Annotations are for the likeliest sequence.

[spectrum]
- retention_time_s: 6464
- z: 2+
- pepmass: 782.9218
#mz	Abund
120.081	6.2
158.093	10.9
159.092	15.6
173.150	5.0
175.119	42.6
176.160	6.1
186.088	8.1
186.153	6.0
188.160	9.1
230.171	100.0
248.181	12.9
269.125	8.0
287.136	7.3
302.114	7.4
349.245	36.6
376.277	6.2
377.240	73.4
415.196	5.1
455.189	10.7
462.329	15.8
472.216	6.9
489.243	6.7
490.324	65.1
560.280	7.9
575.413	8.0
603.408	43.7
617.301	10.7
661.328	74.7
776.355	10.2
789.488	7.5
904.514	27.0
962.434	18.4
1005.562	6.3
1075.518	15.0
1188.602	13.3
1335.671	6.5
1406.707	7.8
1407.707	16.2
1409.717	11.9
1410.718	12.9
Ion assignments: {"175.119": "y1", "489.243": "y4", "560.280": "y5", "661.328": "y6", "776.355": "y7", "962.434": "y8", "1075.518": "y9", "1188.602": "y10", "377.240": "b1", "490.324": "b2", "603.408": "b3", "789.488": "b4", "904.514": "b5", "1005.562": "b6", "158.093": "y1-17", "287.136": "y2-17", "415.196": "y3-17", "472.216": "y4-17", "349.245": "a1", "462.329": "a2", "575.413": "a3", "186.088": "int GQ", "302.114": "int WD", "120.081": "immonium F", "159.092": "immonium W", "230.171": "whole tag"}
Best hit: [TMT6plex]-FLIWDTAGQER, very strong
PTMs: a TMT 6/10/11-plex tag on the N-terminus
Chemical formula: C69[13C]4H110N17[15N]O20
Mass error: +2.7 ppm
Matched intensity: 83%
Precursor neutral mass: 1563.829 Da
Residues whose order the peaks leave open: G8-E10

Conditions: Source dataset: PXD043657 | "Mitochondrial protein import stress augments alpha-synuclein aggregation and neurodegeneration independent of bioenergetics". Species of origin: Mus musculus. Conditions of this sample: material: spinal cord, Triton X-100 insoluble fraction; extract: 0.5% Triton X-100 insoluble fraction. Digestion of the proteins employed trypsin. Spectrometer: Orbitrap Fusion Lumos.